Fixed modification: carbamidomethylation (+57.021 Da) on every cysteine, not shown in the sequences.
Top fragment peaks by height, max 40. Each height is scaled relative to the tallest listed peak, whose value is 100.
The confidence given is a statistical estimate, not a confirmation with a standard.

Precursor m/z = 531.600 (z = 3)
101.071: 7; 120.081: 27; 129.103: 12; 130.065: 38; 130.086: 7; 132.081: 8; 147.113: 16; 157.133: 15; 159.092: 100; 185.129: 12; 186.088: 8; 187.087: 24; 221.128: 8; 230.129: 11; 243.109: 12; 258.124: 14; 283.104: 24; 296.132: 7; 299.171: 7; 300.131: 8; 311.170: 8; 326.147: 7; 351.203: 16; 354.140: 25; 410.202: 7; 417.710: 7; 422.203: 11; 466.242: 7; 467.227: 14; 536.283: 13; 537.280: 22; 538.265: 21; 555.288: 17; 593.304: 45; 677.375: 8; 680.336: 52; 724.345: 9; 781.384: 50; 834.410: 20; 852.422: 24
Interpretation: QGNALAWATSGGQGFK, near certain
Modifications: none
Explained intensity: 83%
Cleavages seen: 10 of 15
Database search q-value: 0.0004
Protein: Small ribosomal subunit protein uS11 (rpsK, Q2SU51)
Residues: 42-57
Protein's organism: Burkholderia thailandensis
Fragment matches:
m/z 147.11: y1
m/z 351.20: y3
m/z 536.28: y5
m/z 593.30: y6
m/z 680.34: y7
m/z 781.38: y8
m/z 852.42: y9
m/z 186.09: b2
m/z 300.13: b3
m/z 555.29: b6
m/z 129.10: y1-H2O
m/z 130.09: y1-NH3
m/z 834.41: y9-H2O
m/z 417.71: y9-H2O^2+
m/z 283.10: b3-NH3
m/z 354.14: b4-NH3
m/z 466.24: b5-H2O
m/z 467.23: b5-NH3
m/z 537.28: b6-H2O
m/z 538.27: b6-NH3
m/z 724.35: b7-NH3
m/z 101.07: a1
m/z 157.13: internal AL-CO
m/z 185.13: internal AL
m/z 230.13: internal AW-CO
m/z 243.11: internal GNA
m/z 258.12: internal AW
m/z 299.17: internal NAL
m/z 120.08: imm F
m/z 159.09: imm W

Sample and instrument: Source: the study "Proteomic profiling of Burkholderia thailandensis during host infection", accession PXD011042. Species listed for the study: Homo sapiens and Burkholderia thailandensis. Sample details: extract: total lysate (input); fraction: gel band 10. The proteins underwent trypsin digestion. Instrument used: Q Exactive.